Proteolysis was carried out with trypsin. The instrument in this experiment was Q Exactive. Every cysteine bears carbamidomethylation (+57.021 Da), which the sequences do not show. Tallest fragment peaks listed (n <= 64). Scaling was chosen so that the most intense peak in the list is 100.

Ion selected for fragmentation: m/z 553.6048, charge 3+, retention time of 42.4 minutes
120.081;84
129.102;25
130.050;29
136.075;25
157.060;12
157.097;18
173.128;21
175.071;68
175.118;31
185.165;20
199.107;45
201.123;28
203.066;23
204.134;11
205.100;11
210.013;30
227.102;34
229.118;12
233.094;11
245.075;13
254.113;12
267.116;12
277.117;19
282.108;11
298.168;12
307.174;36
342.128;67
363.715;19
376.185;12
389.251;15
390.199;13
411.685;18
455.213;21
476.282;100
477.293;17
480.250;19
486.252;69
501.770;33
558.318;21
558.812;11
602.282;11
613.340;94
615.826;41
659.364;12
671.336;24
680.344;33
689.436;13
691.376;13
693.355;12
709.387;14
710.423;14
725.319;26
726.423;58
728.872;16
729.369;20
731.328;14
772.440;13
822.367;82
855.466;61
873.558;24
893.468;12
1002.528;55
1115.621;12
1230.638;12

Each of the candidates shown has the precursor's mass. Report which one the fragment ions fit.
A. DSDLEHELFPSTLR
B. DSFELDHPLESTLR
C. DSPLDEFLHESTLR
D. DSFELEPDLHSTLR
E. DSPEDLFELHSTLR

DSPEDLFELHSTLR, option E. For the b and y ions, the match counts are 5 for A, 5 for B, 9 for C, 9 for D and 17 for E.

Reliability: firm
Labelled peaks:
120.081: immonium F
175.071: a2
175.118: y1
199.107: internal PE-CO
201.123: internal DL-CO
203.066: b2
227.102: internal PE
229.118: internal DL
245.075: internal ED
277.117: internal FE
282.108: b3-H2O
298.168: y5-H2O++
307.174: y5++
342.128: internal PED
363.715: y6++
376.185: internal DLF
389.251: y3
390.199: internal LFE
455.213: internal PEDL
476.282: y4
486.252: y12+++
501.770: y8++
558.318: y9++
602.282: internal PEDLF
613.340: y5
615.826: y10++
671.336: y11-H2O++
680.344: y11++
726.423: y6
728.872: y12++
729.369: y12++ isotope
855.466: y7
1002.528: y8
1115.621: y9
1230.638: y10